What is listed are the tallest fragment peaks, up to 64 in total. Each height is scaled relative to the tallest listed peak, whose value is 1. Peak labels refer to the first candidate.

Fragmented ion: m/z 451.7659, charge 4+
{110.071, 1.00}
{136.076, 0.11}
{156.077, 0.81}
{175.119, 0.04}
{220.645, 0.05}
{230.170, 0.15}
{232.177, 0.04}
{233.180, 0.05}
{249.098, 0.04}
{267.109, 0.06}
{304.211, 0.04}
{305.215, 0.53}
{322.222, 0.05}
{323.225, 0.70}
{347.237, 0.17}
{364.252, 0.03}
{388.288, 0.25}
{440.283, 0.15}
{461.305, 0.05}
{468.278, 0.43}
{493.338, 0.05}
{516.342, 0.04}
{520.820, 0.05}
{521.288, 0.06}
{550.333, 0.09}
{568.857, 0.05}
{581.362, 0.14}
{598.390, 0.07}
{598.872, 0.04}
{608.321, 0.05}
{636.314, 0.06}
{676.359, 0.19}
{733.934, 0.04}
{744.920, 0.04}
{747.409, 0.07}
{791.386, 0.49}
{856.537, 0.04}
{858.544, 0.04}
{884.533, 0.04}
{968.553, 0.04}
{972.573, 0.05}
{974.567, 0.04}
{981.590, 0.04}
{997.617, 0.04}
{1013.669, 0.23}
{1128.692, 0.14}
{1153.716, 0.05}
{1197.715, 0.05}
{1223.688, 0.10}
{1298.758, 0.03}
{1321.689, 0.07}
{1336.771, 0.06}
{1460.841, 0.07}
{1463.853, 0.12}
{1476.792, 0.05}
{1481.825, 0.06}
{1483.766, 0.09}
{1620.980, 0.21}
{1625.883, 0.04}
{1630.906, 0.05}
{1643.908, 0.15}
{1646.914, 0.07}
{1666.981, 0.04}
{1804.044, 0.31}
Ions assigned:
- y1, 175.119
- y3, 468.278
- y5, 1013.669
- y6, 1128.692
- b4, 676.359
- b5, 791.386
- b7, 1336.771
- p, 1804.044
- immonium H, 110.071
- cleaved tag, 305.215
Leading candidate: (+304.21)-NGAEDIK(+304.21)RHR
Est. probability: 85%
Competing matches: none
Modifications: a TMTpro tag on the N-terminus and a TMTpro tag on K7
Elemental formula: C64[13C]14H132N22[15N]4O22
Theoretical neutral mass: 1803.0361 Da
Precursor mass error: -0.9 ppm
Species: Rattus norvegicus
Observed mass: 1803.034 Da
Residues whose order the peaks leave open: N1-E4, I6-K7, R8-H9

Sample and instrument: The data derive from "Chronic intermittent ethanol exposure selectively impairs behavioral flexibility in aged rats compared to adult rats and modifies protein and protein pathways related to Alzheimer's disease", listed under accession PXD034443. The sample is from Rattus norvegicus. Experimental condition: material: hippocampus; time: young adult (8 weeks old at start); tmt mix: ethanol gavage and water gavage rats; fraction: 11. Proteolysis was carried out with trypsin. MS instrument: Q Exactive HF.